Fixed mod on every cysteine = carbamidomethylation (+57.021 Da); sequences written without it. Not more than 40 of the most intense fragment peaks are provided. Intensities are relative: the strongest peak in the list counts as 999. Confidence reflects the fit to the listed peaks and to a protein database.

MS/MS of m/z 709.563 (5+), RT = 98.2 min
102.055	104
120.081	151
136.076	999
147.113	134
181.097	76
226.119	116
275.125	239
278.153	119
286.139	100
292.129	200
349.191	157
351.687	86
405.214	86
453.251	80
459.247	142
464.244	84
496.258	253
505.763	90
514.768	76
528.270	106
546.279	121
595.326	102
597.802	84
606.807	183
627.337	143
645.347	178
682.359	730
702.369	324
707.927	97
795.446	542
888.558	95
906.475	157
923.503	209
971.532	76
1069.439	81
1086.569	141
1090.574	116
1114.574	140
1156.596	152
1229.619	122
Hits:
* HHALSVGPQTTTLNVRDLTADTEYQISVFAMK, 99%
PTMs: none | Elemental formula: C155H247N43O50S | Matched intensity: 90% | Cleavages seen: 17 of 31 | Protein match: Collagen alpha-1(XII) chain (Col12a1, Q60847) | Order not fixed by the main ion series: A3-L4, P8-Q9, T11-D21, T22-E23
Identified fragments: imm. Y at 136.076; y(6) at 682.359; y(7) at 795.446; b(7) at 702.369; y(4) at 496.258; b(2) at 275.125; y(8) at 923.503; YQ internal at 292.129; b(12)-H2O++ at 606.807; b(6) at 645.347; y(8)-NH3 at 906.475; y(3) at 349.191; b(22)-NH3++ at 1156.596; imm. F at 120.081; b(6)-H2O at 627.337; b(4) at 459.247; y(9) at 1086.569; b(21)++ at 1114.574; y(1) at 147.113; b(23)++ at 1229.619; b(5) at 546.279; y(2) at 278.153; PQ internal at 226.119; b(5)-H2O at 528.270; imm. E at 102.055; y(5) at 595.326; b(10)-H2O++ at 505.763; YQI internal at 405.214; b(7)++ at 351.687; b(9)++ at 464.244; y(8)-H2O++ at 453.251; b(10)++ at 514.768

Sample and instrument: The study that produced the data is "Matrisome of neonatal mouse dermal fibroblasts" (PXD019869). Organism of origin: Mus musculus. The sample: material: extracellular matrix deposited by neonatal dermal fibroblasts; genotype: wild type; extract: decellularized matrix, urea solubilized, deglycosylated, Lys-C/trypsin digest. Digestion: trypsin. The mass spectrometer was LTQ Orbitrap Velos.